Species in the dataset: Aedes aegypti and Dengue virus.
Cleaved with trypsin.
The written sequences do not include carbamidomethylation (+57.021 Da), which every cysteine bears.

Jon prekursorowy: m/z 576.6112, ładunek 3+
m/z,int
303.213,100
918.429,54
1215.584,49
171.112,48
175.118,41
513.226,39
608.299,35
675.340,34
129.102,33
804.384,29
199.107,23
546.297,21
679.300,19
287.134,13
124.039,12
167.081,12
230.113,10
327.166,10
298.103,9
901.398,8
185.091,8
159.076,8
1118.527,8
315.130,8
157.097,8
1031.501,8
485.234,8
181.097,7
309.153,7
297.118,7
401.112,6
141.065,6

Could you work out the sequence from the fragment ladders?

The precursor appears at m/z 576.6112 with charge 3+; its neutral mass is 1726.812 Da.

In the y series, reading runs from the C-terminus and begins at water plus a proton (19.018):
y1 175.118: +156.100 = R
y2 303.213: +128.095 = K
y4 546.297: +243.084 = perhaps D + Q, or E + N, or G + W (order unknown)
y5 675.340: +129.043 = E
y6 804.384: +129.044 = E
y7 918.429: +114.045 = N
y8 1031.501: +113.072 = L/I
y9 1118.527: +87.026 = S
y10 1215.584: +97.057 = P
Last y -> MH+ (whole peptide): 512.24 = a gap, left open

Starting from a proton (1.007), the b series reads from the N-terminus:
b2 199.107: +198.100 = perhaps P + T (order unknown)
b3 327.166: +128.059 = Q
b? 513.226: +186.060 = perhaps W, or A + D, or E + G (order unknown)

The steps fix {198.100}Q{186.060}PSLNEE{243.084}KR, where a mass stands for residues that they leave open. L = Leu or Ile.

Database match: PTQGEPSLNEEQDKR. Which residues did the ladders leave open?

198.100: PT, 198.100 by calculation
186.060: GE, 186.064 by calculation
243.084: QD, 243.086 by calculation
Whole peptide: calculated 1726.812 Da, measured 1726.812.

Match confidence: almost certain
Peak annotations:
  157.097 PS-CO internal
  167.081 PS-H2O internal
  171.112 a2
  175.118 y1
  181.097 b2-H2O
  185.091 PS internal
  199.107 b2
  230.113 TQ internal
  287.134 TQG internal
  297.118 QGE-H2O internal
  303.213 y2
  309.153 b3-H2O
  315.130 QGE internal
  327.166 b3
  485.234 a5
  513.226 b5
  546.297 y4
  608.299 y10++
  675.340 y5
  679.300 b7-H2O
  804.384 y6
  901.398 y7-NH3
  918.429 y7
  1031.501 y8
  1118.527 y9
  1215.584 y10